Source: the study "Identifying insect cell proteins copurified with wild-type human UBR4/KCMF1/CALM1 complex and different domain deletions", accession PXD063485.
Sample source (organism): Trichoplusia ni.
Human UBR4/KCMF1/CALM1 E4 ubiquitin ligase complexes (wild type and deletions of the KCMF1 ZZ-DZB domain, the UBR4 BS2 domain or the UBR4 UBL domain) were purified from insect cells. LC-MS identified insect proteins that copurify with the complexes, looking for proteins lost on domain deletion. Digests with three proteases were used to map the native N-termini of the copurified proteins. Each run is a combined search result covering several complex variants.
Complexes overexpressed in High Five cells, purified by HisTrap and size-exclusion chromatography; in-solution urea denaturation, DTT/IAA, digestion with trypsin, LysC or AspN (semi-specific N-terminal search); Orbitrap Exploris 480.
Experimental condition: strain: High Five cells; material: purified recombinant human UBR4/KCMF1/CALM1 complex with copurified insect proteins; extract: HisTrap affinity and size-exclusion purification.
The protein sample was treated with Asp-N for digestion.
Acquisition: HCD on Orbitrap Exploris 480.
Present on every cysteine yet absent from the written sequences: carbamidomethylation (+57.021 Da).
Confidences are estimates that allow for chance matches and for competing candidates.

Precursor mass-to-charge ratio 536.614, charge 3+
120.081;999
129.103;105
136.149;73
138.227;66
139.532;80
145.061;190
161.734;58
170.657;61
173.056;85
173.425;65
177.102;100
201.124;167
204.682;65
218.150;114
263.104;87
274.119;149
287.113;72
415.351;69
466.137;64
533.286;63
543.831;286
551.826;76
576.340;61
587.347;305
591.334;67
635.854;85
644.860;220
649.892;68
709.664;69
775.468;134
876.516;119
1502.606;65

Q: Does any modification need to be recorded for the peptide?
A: No, there is none to report.

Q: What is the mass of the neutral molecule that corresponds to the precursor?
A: A neutral mass of 1606.820 Da follows from (m/z − 1.00728) × 3.

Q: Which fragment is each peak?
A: 120.081 = imm F, 587.347 = y11++, 543.831 = y10++, 644.860 = y12++, 145.061 = a2+, 201.124 = y2-NH3+, 775.468 = y7+, 876.516 = y8+, 218.150 = y2+, 263.104 = int. FD, 635.854 = y12-H2O++, 173.056 = b2+, 576.340 = y5+

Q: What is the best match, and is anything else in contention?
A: DGFDSPLTAKTKEKA (confidence 0.99)

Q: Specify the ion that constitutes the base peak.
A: The annotation at m/z 120.081 is imm F, which stands for the immonium ion of phenylalanine.

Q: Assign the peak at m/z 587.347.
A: m/z 587.347 is y11++: the last 11 residues (SPLTAKTKEKA), charge 2+.

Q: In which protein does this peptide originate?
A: Kinesin-like protein KIF20B isoform X1 (LOC113499871, A0A7E5W7P1), residues 1161 to 1175.